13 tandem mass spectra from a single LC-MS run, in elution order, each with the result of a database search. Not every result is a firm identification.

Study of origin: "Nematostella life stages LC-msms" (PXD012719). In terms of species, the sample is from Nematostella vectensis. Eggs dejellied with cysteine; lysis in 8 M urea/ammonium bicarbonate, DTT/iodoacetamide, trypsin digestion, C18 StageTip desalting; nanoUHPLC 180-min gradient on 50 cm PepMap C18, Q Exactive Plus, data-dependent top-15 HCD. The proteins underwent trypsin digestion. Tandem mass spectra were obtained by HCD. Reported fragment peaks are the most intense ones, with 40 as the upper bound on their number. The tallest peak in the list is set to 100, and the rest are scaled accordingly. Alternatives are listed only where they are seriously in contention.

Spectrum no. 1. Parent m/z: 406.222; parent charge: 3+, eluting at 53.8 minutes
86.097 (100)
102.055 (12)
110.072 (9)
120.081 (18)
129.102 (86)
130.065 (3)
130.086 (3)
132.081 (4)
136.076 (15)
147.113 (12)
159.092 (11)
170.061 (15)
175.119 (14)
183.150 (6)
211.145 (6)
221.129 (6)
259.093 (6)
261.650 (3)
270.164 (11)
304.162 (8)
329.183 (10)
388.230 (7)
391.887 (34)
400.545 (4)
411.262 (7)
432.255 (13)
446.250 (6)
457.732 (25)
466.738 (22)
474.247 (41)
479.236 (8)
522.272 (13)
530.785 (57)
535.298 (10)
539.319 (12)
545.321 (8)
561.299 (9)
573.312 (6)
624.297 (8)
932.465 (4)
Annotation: 175.119 = y1 | 304.162 = y2 | 432.255 = y3 | 561.299 = y4 | 932.465 = y7 | 466.738 = y7++ | 530.785 = y8++ | 329.183 = y5-NH3++ | 457.732 = y7-H2O++ | 522.272 = y8-NH3++ | 129.102 = a1 | 400.545 = prec-NH3+++ | 259.093 = int(EE) | 86.097 = imm(L/I) | 102.055 = imm(E)
What it could be:
1. (+43.01)-IKEELEKER 85%
Intensity explained: 58%

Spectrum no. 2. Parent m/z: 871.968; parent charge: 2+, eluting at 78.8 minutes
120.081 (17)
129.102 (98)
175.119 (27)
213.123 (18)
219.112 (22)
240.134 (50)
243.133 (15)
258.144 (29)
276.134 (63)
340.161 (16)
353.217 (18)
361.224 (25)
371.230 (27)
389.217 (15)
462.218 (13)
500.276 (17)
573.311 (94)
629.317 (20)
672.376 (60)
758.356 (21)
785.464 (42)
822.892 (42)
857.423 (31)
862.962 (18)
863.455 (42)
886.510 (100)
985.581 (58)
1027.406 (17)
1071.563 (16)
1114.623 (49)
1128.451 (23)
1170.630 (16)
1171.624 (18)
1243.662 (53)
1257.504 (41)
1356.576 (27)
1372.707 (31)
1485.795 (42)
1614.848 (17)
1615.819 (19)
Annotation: 175.119 = y1 | 573.311 = y5 | 672.376 = y6 | 785.464 = y7 | 886.510 = y8 | 985.581 = y9 | 1114.623 = y10 | 1243.662 = y11 | 1372.707 = y12 | 1485.795 = y13 | 1614.848 = y14 | 258.144 = b2 | 371.230 = b3 | 500.276 = b4 | 629.317 = b5 | 758.356 = b6 | 857.423 = b7 | 1071.563 = b9 | 1170.630 = b10 | 240.134 = b2-H2O | 353.217 = b3-H2O | 862.962 = prec-H2O++ | 863.455 = prec-NH3++ | 243.133 = int(EL) | 1171.624 = b10 isotope
What it could be:
1. KELEEEVTLVGNNLR 99%
Intensity explained: 67%

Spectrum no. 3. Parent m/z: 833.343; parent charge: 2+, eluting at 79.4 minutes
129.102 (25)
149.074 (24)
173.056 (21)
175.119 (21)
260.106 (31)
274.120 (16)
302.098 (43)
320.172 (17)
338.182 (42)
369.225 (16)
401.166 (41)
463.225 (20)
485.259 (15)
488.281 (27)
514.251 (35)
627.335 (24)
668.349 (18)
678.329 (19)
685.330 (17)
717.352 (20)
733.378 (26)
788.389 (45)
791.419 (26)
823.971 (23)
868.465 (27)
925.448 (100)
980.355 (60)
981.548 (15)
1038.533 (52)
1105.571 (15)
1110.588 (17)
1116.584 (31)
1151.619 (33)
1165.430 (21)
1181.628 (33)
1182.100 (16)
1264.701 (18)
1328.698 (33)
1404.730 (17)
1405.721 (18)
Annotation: 980.355 = y8 | 1165.430 = y10
What it could be:
1. GAVSWGQPMC(+57.02)GTDHY 60%

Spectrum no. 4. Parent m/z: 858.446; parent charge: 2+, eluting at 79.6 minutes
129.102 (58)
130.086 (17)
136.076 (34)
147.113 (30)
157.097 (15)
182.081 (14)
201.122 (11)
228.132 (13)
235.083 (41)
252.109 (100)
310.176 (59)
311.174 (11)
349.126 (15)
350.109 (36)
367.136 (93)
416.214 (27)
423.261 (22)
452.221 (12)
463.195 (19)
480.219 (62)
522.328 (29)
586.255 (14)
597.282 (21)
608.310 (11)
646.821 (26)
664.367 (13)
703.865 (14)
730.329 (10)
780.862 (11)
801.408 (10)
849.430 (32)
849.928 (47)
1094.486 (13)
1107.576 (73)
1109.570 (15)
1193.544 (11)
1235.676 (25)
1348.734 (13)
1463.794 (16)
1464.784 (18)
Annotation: 147.113 = y1 | 310.176 = y2 | 423.261 = y3 | 522.328 = y4 | 1107.576 = y9 | 1235.676 = y10 | 1463.794 = y12 | 252.109 = b2 | 367.136 = b3 | 480.219 = b4 | 608.310 = b5 | 597.282 = b10++ | 646.821 = b11++ | 129.102 = y1-H2O | 130.086 = y1-NH3 | 235.083 = b2-NH3 | 349.126 = b3-H2O | 350.109 = b3-NH3 | 463.195 = b4-NH3 | 849.430 = prec-NH3++ | 586.255 = int(PEMLD) | 136.076 = imm(Y) | 849.928 = prec-NH3++ isotope
What it could be:
1. NHDIKPEMLDVLYK isolated at M+1 99%
Intensity explained: 79%

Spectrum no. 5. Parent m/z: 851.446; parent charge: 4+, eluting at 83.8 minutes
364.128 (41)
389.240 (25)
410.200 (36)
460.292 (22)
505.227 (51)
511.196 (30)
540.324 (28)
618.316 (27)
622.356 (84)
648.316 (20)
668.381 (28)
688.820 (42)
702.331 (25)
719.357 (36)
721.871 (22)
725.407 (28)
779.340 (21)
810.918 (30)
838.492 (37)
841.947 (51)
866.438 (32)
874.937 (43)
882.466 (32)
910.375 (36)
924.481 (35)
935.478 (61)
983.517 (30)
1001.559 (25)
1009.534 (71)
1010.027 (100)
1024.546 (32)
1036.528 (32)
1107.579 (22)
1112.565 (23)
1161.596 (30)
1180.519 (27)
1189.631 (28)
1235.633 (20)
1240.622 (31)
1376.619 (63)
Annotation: 622.356 = y5 | 935.478 = y8 | 1036.528 = y9 | 1107.579 = y10 | 1235.633 = y11 | 618.316 = y11++ | 810.918 = y16++ | 874.937 = y17++ | 924.481 = y18++ | 1009.534 = y20++ | 540.324 = b5 | 668.381 = b6 | 725.407 = b7 | 838.492 = b8 | 1024.546 = b10 | 866.438 = y17-NH3++ | 882.466 = b17-H2O++ | 1010.027 = y20++ isotope
What it could be:
1. IRNGVQGLGESC(+57.02)IGLVQSAGAVQATPTDPYSKK isolated at M+1 90%
Intensity explained: 51%

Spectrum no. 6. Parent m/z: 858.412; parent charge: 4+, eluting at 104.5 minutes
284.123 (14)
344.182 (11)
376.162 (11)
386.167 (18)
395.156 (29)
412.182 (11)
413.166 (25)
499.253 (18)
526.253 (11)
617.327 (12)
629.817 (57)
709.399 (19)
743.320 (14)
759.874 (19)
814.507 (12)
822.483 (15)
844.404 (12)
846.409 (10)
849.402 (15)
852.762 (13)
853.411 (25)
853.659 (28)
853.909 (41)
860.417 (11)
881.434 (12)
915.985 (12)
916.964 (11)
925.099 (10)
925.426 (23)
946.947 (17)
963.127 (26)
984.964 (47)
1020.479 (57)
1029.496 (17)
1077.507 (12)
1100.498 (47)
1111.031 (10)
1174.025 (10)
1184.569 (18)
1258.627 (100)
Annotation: 617.327 = y5 | 1258.627 = y11 | 629.817 = y11++ | 759.874 = y13++ | 1029.496 = y18++ | 1111.031 = y19++ | 1184.569 = y20++ | 844.404 = y21+++ | 925.426 = y23+++ | 963.127 = y24+++ | 1077.507 = y27+++ | 1020.479 = y18-H2O++ | 284.123 = b3-NH3 | 412.182 = b4-H2O | 413.166 = b4-NH3 | 526.253 = b5-NH3 | 881.434 = b8-H2O | 846.409 = b14-H2O++ | 853.659 = prec-H2O++++ | 853.909 = prec-NH3++++ | 344.182 = int(TEI)
What it could be:
1. QATEILNEYFYSHLSN(+0.98)PYPSEEAKEELAR isolated at M+1 60%
2. QATEILNEYFYSHLSNPYPSEEAKEELAR isolated at M+2 25%
Either deamidation, or the instrument picked a heavier isotope.

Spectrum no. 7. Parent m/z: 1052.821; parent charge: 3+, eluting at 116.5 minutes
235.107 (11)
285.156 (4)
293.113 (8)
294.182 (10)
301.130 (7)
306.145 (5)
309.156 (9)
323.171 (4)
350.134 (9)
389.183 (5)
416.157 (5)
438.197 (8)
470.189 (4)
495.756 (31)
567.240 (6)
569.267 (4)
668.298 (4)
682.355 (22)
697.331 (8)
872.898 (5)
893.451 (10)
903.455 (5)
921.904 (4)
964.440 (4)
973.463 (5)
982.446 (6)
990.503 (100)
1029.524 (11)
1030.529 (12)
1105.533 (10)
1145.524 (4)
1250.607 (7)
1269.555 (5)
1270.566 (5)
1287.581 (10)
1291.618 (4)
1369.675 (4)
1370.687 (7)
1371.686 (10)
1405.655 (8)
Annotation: 294.182 = y2 | 682.355 = y5 | 893.451 = y7 | 990.503 = y8 | 495.756 = y8++ | 1105.533 = y9 | 1291.618 = y10 | 1405.655 = y11 | 235.107 = b2 | 306.145 = b3 | 1287.581 = b12 | 1270.566 = b12-NH3 | 285.156 = int(GIN) | 293.113 = int(YE) | 301.130 = int(NW) | 309.156 = int(PPN) | 323.171 = int(PPQ) | 350.134 = int(YEG) | 389.183 = int(PYQ) | 416.157 = int(NWD) | 438.197 = int(PPQD) | 470.189 = int(PQDE) | 567.240 = int(PPQDE) | 697.331 = int(PPNPYQ)
What it could be:
1. YAAPPQDETNTVYEGINWDPPNPYQFK isolated at M+2 90%
Intensity explained: 76%

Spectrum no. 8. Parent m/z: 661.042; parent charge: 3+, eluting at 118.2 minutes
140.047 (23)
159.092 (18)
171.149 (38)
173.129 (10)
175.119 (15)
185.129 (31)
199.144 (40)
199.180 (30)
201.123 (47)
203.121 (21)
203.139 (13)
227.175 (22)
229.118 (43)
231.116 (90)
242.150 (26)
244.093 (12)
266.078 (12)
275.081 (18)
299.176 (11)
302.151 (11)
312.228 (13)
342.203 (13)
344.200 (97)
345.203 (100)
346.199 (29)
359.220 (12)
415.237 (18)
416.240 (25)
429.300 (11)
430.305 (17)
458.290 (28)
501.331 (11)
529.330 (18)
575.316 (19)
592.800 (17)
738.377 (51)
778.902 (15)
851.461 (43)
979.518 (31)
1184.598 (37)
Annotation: 1184.598 = y10 | 592.800 = y10++ | 778.902 = y14++ | 199.144 = b2 | 312.228 = b3 | 171.149 = a2
What it could be:
1. VVLLSATLPHEILEMTSK 60%

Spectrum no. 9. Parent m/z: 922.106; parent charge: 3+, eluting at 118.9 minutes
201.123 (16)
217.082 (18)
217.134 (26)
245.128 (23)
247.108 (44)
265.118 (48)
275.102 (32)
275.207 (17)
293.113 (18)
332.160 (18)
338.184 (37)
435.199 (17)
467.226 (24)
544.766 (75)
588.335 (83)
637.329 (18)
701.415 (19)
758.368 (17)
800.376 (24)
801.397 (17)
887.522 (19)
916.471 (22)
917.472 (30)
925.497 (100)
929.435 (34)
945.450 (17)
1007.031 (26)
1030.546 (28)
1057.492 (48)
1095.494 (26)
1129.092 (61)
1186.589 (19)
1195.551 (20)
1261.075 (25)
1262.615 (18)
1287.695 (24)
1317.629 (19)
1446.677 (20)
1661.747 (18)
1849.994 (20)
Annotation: 338.184 = y2 | 467.226 = y3 | 637.329 = y5 | 929.435 = y7 | 1057.492 = y8 | 1661.747 = y13 | 1095.494 = y17++ | 1195.551 = y19++ | 1261.075 = y20++ | 1446.677 = b12
What it could be:
1. KLMSLWDNLSEEMKQEYGIEYR isolated at M+2 90%
Intensity explained: 23%

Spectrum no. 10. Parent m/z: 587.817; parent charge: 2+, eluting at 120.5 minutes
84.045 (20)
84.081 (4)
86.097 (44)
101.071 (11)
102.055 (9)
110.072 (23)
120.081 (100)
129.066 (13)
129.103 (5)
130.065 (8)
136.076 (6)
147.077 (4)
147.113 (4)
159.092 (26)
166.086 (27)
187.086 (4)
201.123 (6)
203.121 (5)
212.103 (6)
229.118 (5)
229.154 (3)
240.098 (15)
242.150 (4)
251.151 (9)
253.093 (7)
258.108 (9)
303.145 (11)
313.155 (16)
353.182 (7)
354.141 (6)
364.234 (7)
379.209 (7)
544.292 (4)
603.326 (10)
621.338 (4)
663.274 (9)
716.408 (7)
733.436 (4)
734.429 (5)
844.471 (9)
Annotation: 166.086 = y1 | 313.155 = y2 | 258.108 = b2 | 621.338 = b5 | 734.429 = b6 | 240.098 = b2-H2O | 353.182 = b3-H2O | 603.326 = b5-H2O | 716.408 = b6-H2O | 844.471 = b7-H2O | 102.055 = a1 | 242.150 = int(QL) | 251.151 = int(LH) | 364.234 = int(LLH) | 379.209 = int(HLQ) | 84.045 = imm(E-H2O) | 86.097 = imm(L/I) | 101.071 = imm(Q) | 110.072 = imm(H) | 120.081 = imm(F)
What it could be:
1. EQLLHLQFF 99%
Intensity explained: 71%

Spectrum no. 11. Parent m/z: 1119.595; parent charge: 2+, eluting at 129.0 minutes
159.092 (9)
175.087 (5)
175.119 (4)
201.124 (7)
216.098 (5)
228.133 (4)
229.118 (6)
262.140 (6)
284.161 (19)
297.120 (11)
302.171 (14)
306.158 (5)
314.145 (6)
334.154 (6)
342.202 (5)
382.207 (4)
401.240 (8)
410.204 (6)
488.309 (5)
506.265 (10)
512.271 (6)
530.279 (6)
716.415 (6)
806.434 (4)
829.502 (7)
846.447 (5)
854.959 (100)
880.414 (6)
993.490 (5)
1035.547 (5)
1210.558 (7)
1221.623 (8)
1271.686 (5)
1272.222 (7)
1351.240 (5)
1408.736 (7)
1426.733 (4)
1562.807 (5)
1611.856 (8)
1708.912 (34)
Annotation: 262.140 = y2 | 488.309 = y4 | 716.415 = y6 | 829.502 = y7 | 1611.856 = y14 | 806.434 = y14++ | 1708.912 = y15 | 854.959 = y15++ | 302.171 = b3 | 401.240 = b4 | 530.279 = b5 | 846.447 = y15-NH3++ | 284.161 = b3-H2O | 512.271 = b5-H2O | 201.124 = int(SL) | 216.098 = int(SQ) | 229.118 = int(VE) | 342.202 = int(LVE) | 410.204 = int(PPSQ)
What it could be:
1. TSLVEPPSQDNQIILDLIDK 90%
Intensity explained: 66%

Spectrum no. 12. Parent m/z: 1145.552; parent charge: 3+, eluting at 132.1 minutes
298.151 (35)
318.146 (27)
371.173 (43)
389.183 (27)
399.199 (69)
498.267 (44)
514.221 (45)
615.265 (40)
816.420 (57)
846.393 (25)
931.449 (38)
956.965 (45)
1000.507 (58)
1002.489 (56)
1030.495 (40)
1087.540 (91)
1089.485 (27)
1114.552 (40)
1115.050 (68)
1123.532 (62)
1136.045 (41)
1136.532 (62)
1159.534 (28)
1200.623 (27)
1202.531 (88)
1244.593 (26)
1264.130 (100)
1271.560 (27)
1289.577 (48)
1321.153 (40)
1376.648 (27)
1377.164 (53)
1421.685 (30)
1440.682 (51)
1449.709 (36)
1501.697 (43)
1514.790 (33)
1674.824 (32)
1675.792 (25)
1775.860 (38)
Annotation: 816.420 = y7 | 931.449 = y8 | 1002.489 = y9 | 1244.593 = y11 | 1501.697 = y13 | 1114.552 = y20++ | 1264.130 = y23++ | 1321.153 = y24++ | 318.146 = b3 | 389.183 = b4 | 1159.534 = b21++ | 1376.648 = y25-NH3++ | 1440.682 = y26-NH3++ | 371.173 = b4-H2O | 1115.050 = y20++ isotope
What it could be:
1. MVSAFQQNPAMGVDIDKVEQELADNAQQLDK isolated at M+2 85%
Intensity explained: 37%

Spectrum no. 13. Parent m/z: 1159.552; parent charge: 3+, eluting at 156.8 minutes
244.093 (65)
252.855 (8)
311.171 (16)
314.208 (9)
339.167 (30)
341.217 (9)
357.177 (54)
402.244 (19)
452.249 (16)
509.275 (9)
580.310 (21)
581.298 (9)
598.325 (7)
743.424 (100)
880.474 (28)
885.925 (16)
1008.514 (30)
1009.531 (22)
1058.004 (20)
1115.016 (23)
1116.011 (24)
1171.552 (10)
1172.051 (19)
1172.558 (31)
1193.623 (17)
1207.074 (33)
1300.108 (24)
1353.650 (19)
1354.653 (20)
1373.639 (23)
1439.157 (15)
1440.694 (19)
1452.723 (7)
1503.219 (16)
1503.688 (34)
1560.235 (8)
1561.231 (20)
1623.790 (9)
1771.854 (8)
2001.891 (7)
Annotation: 402.244 = y4 | 743.424 = y7 | 880.474 = y8 | 1193.623 = y12 | 1353.650 = y13 | 1452.723 = y14 | 1623.790 = y16 | 885.925 = y17++ | 1115.016 = y21++ | 1171.552 = y22++ | 1207.074 = y23++ | 1300.108 = y24++ | 1373.639 = y25++ | 1439.157 = y26++ | 1503.219 = y28++ | 244.093 = b2 | 357.177 = b3 | 598.325 = b6 | 339.167 = b3-H2O | 452.249 = b4-H2O | 509.275 = b5-H2O | 580.310 = b6-H2O | 581.298 = b6-NH3 | 341.217 = int(NLL) | 1172.051 = y22++ isotope | 1172.558 = y22++ 2nd isotope | 1354.653 = y13 isotope
What it could be:
1. ENLLGAMFWAIDLDDFGNVC(+57.02)GQGAHPLMGAVR isolated at M+2 99%
Intensity explained: 74%